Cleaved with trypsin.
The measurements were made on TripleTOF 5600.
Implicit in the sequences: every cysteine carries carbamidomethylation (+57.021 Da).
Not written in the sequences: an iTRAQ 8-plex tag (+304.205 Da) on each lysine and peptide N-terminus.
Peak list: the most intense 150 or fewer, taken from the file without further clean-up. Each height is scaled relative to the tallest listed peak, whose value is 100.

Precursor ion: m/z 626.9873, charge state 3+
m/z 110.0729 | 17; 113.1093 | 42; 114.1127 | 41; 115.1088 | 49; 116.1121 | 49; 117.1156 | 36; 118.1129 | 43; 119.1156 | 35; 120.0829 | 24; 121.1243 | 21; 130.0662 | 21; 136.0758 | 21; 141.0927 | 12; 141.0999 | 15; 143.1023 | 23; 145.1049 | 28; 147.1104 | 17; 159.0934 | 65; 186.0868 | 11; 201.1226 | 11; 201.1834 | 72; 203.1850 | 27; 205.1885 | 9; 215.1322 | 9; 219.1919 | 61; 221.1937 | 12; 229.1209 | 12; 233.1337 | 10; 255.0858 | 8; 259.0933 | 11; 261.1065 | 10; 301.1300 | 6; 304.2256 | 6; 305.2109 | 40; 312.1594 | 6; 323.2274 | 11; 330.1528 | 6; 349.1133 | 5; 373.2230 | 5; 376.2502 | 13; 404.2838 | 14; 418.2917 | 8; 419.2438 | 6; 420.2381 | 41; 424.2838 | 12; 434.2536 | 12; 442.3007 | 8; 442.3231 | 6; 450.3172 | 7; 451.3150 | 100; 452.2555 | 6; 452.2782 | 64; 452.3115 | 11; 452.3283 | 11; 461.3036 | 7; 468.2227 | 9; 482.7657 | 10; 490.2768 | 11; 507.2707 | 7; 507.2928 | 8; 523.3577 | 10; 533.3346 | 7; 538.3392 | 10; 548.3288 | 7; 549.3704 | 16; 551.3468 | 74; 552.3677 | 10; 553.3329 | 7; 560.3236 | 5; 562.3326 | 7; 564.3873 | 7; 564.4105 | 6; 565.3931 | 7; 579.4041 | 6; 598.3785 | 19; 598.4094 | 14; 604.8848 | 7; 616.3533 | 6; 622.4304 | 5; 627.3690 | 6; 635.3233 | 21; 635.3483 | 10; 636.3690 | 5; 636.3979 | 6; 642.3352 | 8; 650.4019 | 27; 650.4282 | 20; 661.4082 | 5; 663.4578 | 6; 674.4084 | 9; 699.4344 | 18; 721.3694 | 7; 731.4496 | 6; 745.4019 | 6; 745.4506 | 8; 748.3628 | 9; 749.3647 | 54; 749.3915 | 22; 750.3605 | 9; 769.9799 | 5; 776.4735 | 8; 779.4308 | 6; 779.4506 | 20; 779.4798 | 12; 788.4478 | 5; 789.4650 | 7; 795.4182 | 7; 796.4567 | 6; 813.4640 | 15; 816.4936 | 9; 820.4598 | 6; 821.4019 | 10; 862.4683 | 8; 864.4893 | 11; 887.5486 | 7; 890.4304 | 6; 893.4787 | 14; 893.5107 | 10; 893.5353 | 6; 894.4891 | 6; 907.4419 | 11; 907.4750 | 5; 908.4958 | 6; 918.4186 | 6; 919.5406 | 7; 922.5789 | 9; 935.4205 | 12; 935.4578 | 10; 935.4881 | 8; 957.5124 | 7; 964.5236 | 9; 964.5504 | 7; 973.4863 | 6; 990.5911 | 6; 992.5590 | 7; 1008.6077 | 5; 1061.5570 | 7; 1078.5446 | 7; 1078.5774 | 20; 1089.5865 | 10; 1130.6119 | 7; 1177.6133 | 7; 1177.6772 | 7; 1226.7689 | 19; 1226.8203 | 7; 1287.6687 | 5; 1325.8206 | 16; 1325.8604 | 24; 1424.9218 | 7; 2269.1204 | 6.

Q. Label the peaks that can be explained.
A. 451.3150 y1; 598.3785 y2; 699.4344 y3; 813.4640 y4; 1130.6119 y6; 420.2381 b1; 507.2707 b2; 635.3233 b3; 749.3647 b4; 935.4578 b5; 796.4567 y4-NH3; 721.3694 y9-H2O++; 918.4186 b5-NH3; 159.0934 W immonium; 305.2109 tag ion; 113.1093 reporter ion; 114.1127 reporter ion; 115.1088 reporter ion; 116.1121 reporter ion; 117.1156 reporter ion; 118.1129 reporter ion; 119.1156 reporter ion

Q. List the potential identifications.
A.
1. DSQNWMNTFK (prob. 99%)